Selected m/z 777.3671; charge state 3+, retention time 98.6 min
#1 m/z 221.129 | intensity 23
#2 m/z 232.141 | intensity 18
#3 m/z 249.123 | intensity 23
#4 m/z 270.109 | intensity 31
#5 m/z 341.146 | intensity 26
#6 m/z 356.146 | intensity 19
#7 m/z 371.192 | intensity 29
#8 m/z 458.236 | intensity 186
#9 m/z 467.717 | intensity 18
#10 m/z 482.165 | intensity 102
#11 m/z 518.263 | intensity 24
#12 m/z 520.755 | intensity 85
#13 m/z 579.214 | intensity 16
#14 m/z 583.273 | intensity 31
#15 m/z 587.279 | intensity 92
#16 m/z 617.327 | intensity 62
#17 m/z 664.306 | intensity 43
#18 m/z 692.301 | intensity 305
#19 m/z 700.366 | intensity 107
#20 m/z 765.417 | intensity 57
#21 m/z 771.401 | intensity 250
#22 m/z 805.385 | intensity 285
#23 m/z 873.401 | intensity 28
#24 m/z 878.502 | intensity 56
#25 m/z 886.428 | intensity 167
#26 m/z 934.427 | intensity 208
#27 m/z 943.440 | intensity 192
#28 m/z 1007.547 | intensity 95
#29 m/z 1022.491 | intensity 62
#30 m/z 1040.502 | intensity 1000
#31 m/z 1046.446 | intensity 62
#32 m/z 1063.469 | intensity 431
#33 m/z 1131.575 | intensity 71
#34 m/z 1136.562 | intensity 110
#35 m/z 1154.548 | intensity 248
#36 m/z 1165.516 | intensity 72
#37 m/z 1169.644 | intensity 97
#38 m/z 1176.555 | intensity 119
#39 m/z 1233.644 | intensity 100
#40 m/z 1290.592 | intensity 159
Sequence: (carb)-EHGDPLIEELNPGDALEPEGR (prob. 75%)
Neutral mass: 2329.079 Da
Annotated peaks: 232.141 y2; 270.109 int GDP; 341.146 int PGDA; 356.146 int EPE; 458.236 y4; 467.717 b8(2+); 482.165 b4; 520.755 y10(2+); 579.214 b5; 583.273 int PGDALE; 587.279 y5; 664.306 a6; 692.301 b6; 700.366 y6; 771.401 y7; 805.385 b7; 886.428 y8; 934.427 b8; 943.440 y9; 1022.491 y10-18; 1040.502 y10; 1063.469 b9; 1154.548 y11; 1176.555 b10; 1290.592 b11

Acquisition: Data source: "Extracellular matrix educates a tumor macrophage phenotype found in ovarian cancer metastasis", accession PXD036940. The sample comes from Homo sapiens. The study asks whether the tumor extracellular matrix directly educates tumor-associated macrophage phenotypes in ovarian cancer omental metastasis. Patient metastatic tissues were decellularized, and their ECM composition was profiled by ECM-focused proteomics; these profiles were grouped into ECM composition groups and related to disease score and immune cell counts. Monocytes were then cultured on the decellularized tissues. Conditions of this sample: clinical group: ovarian cancer metastasis; extract: ECM enrichment, urea solubilization, trypsin digest. Peptides were produced with trypsin as the protease. The data come from Q Exactive.